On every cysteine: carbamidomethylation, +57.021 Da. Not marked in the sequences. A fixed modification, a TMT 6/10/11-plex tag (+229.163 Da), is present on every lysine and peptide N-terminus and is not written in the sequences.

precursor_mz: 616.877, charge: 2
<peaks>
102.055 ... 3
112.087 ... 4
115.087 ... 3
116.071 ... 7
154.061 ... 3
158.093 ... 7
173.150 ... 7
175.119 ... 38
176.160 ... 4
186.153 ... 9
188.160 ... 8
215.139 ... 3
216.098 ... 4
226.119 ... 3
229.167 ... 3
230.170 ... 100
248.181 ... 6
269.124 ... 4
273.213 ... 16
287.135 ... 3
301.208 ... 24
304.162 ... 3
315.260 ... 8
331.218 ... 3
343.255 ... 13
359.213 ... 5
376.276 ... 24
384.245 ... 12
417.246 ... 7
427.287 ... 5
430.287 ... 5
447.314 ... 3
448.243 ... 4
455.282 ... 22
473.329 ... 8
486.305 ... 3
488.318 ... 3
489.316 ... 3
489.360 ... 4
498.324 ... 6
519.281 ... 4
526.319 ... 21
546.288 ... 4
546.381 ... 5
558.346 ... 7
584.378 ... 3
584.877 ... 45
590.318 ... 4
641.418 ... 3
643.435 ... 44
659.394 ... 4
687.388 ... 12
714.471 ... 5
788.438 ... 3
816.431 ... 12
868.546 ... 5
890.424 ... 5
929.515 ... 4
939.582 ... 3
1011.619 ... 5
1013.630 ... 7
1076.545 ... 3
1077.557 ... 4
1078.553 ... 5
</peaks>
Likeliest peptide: AM(ox)AAPGLK (confidence 0.99)
Formula: C49[13C]8H99N11[15N]2O14S
Explained intensity: 56%
Bonds covered: 7 of 7
Residues whose order the peaks leave open: none
Peaks accounted for: 226.119 internal APG | 230.170 intact tag | 273.213 a1 | 301.208 b1 | 376.276 y1 | 384.245 b2-64 | 448.243 b2 | 455.282 b3-64 | 489.360 y2 | 519.281 b3 | 526.319 b4-64 | 546.381 y3 | 584.877 parent-64(2+) | 590.318 b4 | 643.435 y4 | 714.471 y5 | 868.546 y7-64
Apparently also in the isolation window: LSQEEIER (2+, m/z 616.84): 175.119 y1 | 304.162 y2 | 417.246 y3 | 430.287 b2 | 546.288 y4 | 558.346 b3 | 687.388 b4 | 816.431 b5 | 890.424 y7 | 929.515 b6

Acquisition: The sample is from Emiliania huxleyi. Protease for the digest: trypsin. MS/MS on Q Exactive HF, fragmentation by HCD.